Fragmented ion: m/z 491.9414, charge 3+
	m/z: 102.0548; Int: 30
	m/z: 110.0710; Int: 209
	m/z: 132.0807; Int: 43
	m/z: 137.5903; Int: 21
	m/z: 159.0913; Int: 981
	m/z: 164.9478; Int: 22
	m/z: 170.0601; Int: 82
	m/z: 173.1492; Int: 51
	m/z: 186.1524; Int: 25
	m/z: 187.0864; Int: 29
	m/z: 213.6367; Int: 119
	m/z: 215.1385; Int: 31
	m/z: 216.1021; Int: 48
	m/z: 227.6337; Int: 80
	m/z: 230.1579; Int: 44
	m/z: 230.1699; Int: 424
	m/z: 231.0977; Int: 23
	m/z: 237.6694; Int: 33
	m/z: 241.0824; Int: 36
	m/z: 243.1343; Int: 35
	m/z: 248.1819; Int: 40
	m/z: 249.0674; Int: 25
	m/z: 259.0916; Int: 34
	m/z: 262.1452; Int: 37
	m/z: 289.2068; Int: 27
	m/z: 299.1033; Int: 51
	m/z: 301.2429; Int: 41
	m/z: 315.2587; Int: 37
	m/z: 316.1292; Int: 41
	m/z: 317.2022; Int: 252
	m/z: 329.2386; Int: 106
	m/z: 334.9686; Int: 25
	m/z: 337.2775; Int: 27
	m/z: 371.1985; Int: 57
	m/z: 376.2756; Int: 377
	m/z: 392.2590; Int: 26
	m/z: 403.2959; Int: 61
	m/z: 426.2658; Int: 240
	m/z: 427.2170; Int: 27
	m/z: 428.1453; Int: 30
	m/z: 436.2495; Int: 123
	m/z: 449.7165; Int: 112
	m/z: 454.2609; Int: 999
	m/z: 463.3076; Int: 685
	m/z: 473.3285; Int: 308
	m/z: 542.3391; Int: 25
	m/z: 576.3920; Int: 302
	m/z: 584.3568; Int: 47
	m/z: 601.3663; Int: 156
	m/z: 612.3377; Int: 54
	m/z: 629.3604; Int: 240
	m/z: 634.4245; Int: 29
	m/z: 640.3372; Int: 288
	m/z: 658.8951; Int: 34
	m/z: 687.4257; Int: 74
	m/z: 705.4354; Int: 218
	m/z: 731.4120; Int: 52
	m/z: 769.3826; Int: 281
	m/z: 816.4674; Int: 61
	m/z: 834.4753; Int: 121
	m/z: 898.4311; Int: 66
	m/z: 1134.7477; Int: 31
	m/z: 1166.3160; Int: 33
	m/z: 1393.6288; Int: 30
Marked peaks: {"y1": 376.2756, "y2": 463.3076, "y3": 576.3920, "y4": 705.4354, "y5": 834.4753, "b1": 317.2022, "b2": 454.2609, "b2^2": 227.6337, "b3": 640.3372, "b4": 769.3826, "b5": 898.4311, "b5^2": 449.7165, "y4-H2O": 687.4257, "y5-H2O": 816.4674, "b2-H2O": 436.2495, "a1": 289.2068, "a2": 426.2658, "internal-EL-CO": 215.1385, "internal-EE-CO": 231.0977, "internal-EE-H2O": 241.0824, "internal-EL": 243.1343, "internal-EE": 259.0916, "internal-WE": 316.1292, "Imm-E": 102.0548, "Imm-H": 110.0710, "Imm-W": 159.0913, "tag ion": 230.1699}
Match: [+229.1629]-SHWEELSK[+229.1629] (confidence 99%)
Modifications: a TMT 6/10/11-plex tag on the N-terminus and a TMT 6/10/11-plex tag on K8
Formula: C61[13C]8H106N14[15N]2O19
Share of listed intensity explained: 74%
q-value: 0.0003
Taxon: Canis lupus

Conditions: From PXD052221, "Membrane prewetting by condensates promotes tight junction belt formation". Taxonomy: Canis lupus familiaris. Experimental condition: strain: MDCK-II. The peptides result from digestion with trypsin. Spectrometer: Orbitrap Fusion Lumos.